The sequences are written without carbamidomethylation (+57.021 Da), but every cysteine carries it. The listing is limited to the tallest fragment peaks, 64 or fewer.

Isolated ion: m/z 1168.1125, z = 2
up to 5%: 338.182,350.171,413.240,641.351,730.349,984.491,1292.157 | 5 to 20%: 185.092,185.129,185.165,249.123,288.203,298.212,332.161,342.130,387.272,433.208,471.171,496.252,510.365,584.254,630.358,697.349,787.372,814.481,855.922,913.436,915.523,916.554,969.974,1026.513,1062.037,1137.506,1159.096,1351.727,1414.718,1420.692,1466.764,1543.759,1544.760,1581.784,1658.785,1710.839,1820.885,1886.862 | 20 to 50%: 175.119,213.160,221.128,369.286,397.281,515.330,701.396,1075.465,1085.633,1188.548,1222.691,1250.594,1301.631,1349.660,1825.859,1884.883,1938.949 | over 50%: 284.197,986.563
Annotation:
y(1)	175.119
internal IA	185.129
a(2)	185.165
b(2)	213.160
b(3)	284.197
y(2)	288.203
internal IAI	298.212
a(4)	369.286
y(3)	387.272
b(4)	397.281
internal AIID	413.240
b(5)	510.365
y(4)	515.330
y(5)	630.358
y(6)	701.396
y(7)	814.481
y(15)^2	855.922
y(16)^2	913.436
y(8)	915.523
y(17)^2	969.974
b(9)	984.491
y(9)	986.563
y(18)^2	1026.513
y(19)^2	1062.037
y(10)	1085.633
precursor-H2O^2	1159.096
y(11)	1222.691
b(11)	1250.594
b(12)	1349.660
y(12)	1351.727
b(13)	1420.692
y(13)	1466.764
y(14)	1581.784
y(15)	1710.839
b(17)	1820.885
y(16)	1825.859
y(17)	1938.949
Suggested sequence: VIAIIDEDDEHVATLADQVIR (99%)
Chemical formula: C101H167N27O36 | Calculated monoisotopic mass: 2334.2067 Da | Precursor mass error: +1.6 ppm | Share of listed intensity explained: 73% | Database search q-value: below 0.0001 | Observed mass: 2334.210 Da
Probably co-isolated: TFTTPEDEILLCQGSFSAYR (2+, m/z 1168.05): b(2) 249.123, y(2) 338.182, b(3) 350.171, y(4) 496.252, y(6) 730.349, y(7) 787.372, y(9) 1075.465, y(10) 1188.548, y(11) 1301.631, y(12) 1414.718, y(13) 1543.759, y(14) 1658.785, y(16) 1884.883

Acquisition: The sample analysed here came from Myxococcus xanthus DK 1622. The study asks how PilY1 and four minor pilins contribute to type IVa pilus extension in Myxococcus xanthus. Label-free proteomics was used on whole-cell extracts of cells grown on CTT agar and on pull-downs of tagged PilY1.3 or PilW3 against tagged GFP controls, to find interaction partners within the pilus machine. Sample conditions: strain: DK1622 derivative. Enzymatic digestion was performed using trypsin. These spectra were measured on Q Exactive.